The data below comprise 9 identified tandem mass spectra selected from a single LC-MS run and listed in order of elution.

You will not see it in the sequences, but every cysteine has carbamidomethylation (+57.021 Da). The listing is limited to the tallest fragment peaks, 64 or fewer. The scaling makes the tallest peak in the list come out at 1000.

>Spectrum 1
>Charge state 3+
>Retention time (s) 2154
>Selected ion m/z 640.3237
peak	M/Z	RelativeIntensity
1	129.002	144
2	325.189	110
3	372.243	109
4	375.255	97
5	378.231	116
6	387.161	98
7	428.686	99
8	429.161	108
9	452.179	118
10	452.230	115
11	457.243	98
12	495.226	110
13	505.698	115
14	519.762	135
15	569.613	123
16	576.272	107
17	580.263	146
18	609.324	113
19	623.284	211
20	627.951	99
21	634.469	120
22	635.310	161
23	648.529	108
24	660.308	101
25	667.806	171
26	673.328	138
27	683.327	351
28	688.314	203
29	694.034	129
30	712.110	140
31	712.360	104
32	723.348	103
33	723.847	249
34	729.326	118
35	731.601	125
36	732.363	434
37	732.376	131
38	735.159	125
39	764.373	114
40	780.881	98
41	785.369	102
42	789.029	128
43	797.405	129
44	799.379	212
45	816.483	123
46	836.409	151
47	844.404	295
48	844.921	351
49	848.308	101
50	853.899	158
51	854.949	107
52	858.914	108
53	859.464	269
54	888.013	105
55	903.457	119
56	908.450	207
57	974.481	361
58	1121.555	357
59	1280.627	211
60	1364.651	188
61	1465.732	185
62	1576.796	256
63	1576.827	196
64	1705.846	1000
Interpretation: NVEIVNEFDDNQIKNK
Match confidence: fairly high
Fragment matches:
y7+	859.464
y8+	974.481
y9+	1121.555
y11+	1364.651
y12++	732.363
y13+	1576.796
y14+	1705.846
y12-H2O++	723.348
y12-NH3++	723.847
y14-H2O++	844.404
y14-NH3++	844.921

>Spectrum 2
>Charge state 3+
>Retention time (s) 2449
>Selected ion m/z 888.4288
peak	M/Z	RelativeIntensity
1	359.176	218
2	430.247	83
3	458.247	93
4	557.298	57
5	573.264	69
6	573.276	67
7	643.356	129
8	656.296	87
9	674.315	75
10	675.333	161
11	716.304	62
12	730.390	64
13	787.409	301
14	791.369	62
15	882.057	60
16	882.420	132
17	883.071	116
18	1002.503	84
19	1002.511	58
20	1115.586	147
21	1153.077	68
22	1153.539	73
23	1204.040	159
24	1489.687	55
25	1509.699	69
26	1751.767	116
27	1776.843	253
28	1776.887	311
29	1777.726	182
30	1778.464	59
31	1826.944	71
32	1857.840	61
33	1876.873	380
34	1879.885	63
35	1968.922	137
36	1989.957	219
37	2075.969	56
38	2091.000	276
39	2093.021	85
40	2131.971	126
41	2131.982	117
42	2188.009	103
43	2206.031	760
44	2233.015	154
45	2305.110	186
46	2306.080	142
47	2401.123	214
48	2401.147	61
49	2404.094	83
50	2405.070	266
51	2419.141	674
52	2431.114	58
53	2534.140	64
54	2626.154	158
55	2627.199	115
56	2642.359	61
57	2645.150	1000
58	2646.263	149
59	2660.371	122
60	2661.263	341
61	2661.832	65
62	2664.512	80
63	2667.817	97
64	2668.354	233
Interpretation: MINVDTISNDGSDSVLNTGSPHYVK
Match confidence: fairly high
Fragment matches:
y5+	643.356
y6+	730.390
y9+	1002.503
y10+	1115.586
y19+	1989.957
y20+	2091.000
y21+	2206.031
y22+	2305.110
y23+	2419.141
b3+	359.176
b4+	458.247
b5+	573.264
b6+	674.315
b7+	787.409
b18+	1876.873
y21-H2O+	2188.009
y23-H2O+	2401.123
a4+	430.247
precursor-H2O+++	882.420

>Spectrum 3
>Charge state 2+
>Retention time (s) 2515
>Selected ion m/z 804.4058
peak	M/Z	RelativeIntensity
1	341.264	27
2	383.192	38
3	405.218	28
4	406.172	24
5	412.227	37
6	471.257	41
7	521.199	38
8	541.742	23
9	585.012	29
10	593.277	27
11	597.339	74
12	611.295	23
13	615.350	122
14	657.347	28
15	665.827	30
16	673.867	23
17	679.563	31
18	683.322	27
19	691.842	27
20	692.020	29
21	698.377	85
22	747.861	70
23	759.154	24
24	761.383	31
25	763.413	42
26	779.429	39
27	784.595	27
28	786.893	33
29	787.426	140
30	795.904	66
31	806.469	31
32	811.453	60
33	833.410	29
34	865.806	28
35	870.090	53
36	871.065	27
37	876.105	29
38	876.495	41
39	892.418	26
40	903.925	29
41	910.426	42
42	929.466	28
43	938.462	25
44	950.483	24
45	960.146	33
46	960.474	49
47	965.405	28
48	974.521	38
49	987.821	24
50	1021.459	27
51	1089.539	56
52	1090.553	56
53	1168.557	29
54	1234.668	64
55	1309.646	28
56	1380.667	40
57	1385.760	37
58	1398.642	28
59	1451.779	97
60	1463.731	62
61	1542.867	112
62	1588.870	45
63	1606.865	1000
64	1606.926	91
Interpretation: INAGYDYLSTVYTK
Match confidence: fairly high
Fragment matches:
y6+	698.377
y7+	811.453
y8+	974.521
y9+	1089.539
y11+	1309.646
y12+	1380.667
y13++	747.861
b8+	910.426
b8-H2O+	892.418

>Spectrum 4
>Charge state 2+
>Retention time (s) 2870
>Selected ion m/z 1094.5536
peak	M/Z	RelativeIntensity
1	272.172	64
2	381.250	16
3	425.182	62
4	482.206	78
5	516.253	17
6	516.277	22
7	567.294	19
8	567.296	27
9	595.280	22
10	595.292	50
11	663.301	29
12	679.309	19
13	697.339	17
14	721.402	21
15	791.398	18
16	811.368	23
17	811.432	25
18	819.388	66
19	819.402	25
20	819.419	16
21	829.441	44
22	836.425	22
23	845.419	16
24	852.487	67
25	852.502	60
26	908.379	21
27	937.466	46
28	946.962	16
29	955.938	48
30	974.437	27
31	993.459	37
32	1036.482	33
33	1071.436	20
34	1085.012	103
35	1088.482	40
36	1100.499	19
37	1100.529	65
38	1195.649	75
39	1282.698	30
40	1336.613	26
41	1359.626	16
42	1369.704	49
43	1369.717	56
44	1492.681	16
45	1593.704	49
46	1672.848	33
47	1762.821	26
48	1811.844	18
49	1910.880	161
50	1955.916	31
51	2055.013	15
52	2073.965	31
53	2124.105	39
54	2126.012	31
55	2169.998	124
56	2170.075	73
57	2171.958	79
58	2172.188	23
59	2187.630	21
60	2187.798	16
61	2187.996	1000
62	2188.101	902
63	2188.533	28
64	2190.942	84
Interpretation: STLDVM[Oxidation]GVSSPM[Oxidation]VPDGVLVPR
Match confidence: fairly high
Fragment matches:
y2+	272.172
y8+	852.487
y11+	1195.649
y12+	1282.698
y13+	1369.717
y16+	1672.848
b6+	663.301
b8+	819.388
b10+	993.459
b13+	1336.613
a8+	791.398
precursor+	2188.101
Probably mixed in: NYFGITDNYYTDM[Oxidation]TGLVGK [z=2] - b3+ 425.182, b4+ 482.206, b5+ 595.292, b7+ 811.368, y8+ 836.425, y9+ 937.466, y10+ 1100.529, y14+ 1593.704, y17+ 1910.880

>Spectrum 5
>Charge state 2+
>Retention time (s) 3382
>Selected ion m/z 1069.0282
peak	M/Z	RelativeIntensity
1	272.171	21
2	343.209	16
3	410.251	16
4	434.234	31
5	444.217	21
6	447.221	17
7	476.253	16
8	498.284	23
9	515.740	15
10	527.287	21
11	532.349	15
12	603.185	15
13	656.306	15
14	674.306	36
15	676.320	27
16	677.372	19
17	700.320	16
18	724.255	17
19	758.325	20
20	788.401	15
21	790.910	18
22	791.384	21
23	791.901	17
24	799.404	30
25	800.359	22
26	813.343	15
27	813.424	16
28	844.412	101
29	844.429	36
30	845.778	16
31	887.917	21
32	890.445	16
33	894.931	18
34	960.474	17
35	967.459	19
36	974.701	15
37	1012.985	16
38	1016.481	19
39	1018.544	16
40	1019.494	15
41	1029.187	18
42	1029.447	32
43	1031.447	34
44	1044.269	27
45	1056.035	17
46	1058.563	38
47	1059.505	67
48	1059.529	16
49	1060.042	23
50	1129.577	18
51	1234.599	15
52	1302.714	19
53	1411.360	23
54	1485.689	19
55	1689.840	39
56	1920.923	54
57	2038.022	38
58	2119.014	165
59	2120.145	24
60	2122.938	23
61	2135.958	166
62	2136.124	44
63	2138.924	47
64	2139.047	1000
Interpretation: FAIDGTNVFNTIGITEGDPR
Match confidence: fairly high
Fragment matches:
y2+	272.171
y4+	444.217
y6+	674.306
y8+	844.412
b4+	447.221

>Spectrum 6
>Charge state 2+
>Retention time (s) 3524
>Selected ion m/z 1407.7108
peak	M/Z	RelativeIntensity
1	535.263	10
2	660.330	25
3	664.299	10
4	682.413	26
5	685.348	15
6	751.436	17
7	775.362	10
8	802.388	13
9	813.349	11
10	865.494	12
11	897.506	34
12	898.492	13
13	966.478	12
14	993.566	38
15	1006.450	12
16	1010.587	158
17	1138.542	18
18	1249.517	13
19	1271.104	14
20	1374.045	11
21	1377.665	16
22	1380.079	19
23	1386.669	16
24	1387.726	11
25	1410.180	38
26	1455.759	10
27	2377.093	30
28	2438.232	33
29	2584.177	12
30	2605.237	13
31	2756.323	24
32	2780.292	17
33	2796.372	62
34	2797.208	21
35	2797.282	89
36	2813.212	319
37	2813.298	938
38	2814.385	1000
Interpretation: LVILNESQLPPFTIEDETDGGEELR
Match confidence: fairly high
Fragment matches:
y6+	660.330
y7+	775.362
y11+	1249.517
b6+	682.413
b8+	897.506
b9+	1010.587
b7-H2O+	751.436
b9-NH3+	993.566
precursor+	2814.385

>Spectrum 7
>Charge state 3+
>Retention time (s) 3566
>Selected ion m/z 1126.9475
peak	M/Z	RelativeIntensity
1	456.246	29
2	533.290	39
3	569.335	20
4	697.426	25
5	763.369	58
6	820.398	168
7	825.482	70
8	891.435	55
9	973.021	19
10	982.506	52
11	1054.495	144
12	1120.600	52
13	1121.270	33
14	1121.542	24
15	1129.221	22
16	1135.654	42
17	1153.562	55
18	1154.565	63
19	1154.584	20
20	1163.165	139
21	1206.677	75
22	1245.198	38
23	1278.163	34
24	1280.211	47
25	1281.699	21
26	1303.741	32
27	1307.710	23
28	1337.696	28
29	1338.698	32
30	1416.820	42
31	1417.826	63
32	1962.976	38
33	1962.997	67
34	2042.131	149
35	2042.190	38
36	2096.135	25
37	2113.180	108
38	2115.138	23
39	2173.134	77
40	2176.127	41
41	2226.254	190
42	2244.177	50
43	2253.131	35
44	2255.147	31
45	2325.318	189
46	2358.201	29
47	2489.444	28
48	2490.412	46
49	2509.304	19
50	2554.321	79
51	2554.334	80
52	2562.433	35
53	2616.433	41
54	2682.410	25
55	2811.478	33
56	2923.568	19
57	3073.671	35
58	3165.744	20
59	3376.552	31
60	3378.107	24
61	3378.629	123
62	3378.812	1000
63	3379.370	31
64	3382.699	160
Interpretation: NVEILKQPVNAPLPVDSQVAIVYAGTENLMR
Match confidence: high
Fragment matches:
y4+	533.290
y6+	763.369
y7+	820.398
y8+	891.435
y9+	1054.495
y10+	1153.562
y12+	1337.696
y18+	1962.997
y20+	2173.134
y21+	2244.177
y22+	2358.201
y24+	2554.334
y25+	2682.410
y27+	2923.568
y29+	3165.744
b4+	456.246
b5+	569.335
b6+	697.426
b7+	825.482
b10+	1135.654
b11+	1206.677
b12+	1303.741
b13+	1416.820
b19+	2042.131
b20+	2113.180
b21+	2226.254
b22+	2325.318
b22++	1163.165
b24++	1280.211
b25+	2616.433
b29+	3073.671
b20-NH3+	2096.135
precursor-NH3+++	1121.270
precursor+	3378.812
y10+ iso1	1154.565
y12+ iso1	1338.698
b13+ iso1	1417.826

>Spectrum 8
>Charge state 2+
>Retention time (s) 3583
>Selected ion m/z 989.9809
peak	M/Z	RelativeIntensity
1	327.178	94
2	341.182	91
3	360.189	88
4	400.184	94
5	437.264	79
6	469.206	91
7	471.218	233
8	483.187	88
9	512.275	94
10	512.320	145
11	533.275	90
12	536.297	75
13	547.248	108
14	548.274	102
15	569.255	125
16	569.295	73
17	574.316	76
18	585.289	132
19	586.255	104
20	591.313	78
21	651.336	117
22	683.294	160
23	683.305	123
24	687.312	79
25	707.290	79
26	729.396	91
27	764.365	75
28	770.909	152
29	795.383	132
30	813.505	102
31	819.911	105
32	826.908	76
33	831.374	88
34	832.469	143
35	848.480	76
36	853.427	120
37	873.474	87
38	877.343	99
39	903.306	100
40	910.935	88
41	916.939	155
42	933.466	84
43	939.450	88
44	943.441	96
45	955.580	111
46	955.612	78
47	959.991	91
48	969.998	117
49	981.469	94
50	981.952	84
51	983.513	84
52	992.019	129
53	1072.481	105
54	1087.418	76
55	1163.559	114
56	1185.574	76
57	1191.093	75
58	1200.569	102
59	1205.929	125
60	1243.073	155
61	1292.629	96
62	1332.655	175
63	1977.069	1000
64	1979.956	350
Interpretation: GTTGTAASFLELFNGDYSK
Match confidence: fairly high
Fragment matches:
y5+	569.255
y6+	683.294
y8+	943.441
y9+	1072.481
y10+	1185.574
y11+	1332.655
y17++	910.935
b5-H2O+	400.184
b6-H2O+	471.218
precursor-NH3++	981.469

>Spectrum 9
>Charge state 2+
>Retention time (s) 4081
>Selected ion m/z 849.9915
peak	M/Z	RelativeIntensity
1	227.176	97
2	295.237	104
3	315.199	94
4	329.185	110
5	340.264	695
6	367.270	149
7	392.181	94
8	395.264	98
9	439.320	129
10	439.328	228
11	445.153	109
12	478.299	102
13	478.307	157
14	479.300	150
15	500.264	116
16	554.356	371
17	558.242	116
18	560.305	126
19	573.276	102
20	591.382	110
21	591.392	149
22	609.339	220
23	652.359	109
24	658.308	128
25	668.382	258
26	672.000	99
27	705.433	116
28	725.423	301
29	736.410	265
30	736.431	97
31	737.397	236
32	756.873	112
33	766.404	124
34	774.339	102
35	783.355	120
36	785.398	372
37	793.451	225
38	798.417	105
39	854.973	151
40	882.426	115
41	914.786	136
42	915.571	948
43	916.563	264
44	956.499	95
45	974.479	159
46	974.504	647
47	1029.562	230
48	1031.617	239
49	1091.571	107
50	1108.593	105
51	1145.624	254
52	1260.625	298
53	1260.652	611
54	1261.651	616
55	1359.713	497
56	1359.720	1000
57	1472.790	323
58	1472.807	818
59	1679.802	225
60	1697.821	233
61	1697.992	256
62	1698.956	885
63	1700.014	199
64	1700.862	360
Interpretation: ILIVDDDPLNIFALK
Match confidence: high
Fragment matches:
y4+	478.299
y5+	591.382
y6+	705.433
y8+	915.571
y10+	1145.624
y11+	1260.652
y12+	1359.713
y13+	1472.807
y14++	793.451
b2+	227.176
b3+	340.264
b4+	439.328
b5+	554.356
b10+	1108.593
b7-H2O+	766.404
b10-NH3+	1091.571
y11+ iso1	1261.651

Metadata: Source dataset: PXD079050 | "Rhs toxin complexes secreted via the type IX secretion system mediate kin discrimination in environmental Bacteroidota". The sample was obtained from Chryseobacterium nematophagum. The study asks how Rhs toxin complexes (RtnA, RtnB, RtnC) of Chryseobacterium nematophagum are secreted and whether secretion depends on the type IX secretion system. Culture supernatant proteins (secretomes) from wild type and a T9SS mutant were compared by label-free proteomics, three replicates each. Sample details: material: culture supernatant (secreted proteins); time: overnight culture; extract: TCA precipitation. Digested with trypsin. Instrument = timsTOF HT.